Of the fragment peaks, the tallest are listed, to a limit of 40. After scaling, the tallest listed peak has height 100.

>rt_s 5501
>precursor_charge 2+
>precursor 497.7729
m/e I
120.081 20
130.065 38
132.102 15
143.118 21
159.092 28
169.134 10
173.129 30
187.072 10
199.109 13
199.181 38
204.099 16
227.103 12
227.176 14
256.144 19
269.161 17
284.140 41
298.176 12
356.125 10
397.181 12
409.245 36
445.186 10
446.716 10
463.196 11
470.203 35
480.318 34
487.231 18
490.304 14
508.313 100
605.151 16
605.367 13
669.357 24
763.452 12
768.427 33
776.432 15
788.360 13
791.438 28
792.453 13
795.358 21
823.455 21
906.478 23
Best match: VPTPLPWNA
Certainty: 98%
Runners-up: none
Theoretical neutral mass: 993.5284 Da
Error: +2.9 ppm
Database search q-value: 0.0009
Observed mass: 993.531 Da
Residues whose order the peaks leave open: V1-T3, P4-L5, N8-A9
Peak annotations:
mz,ion
204.099,y2+
487.231,y4+
298.176,b3+
508.313,b5+
605.367,b6+
187.072,y2-NH3+
470.203,y4-NH3+
490.304,b5-H2O+
169.134,a2+
480.318,a5+
409.245,internal PTPL
159.092,immonium W

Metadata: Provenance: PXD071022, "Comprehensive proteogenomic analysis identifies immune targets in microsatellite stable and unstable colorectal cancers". The sample originates from Homo sapiens. Sample details: material: primary tumor tissue (large intestine); clinical group: mucinous adenocarcinoma; extract: HLA class I peptides (W6/32 immunoprecipitation). The workflow contained no protease digestion step. Data were collected on Orbitrap Ascend.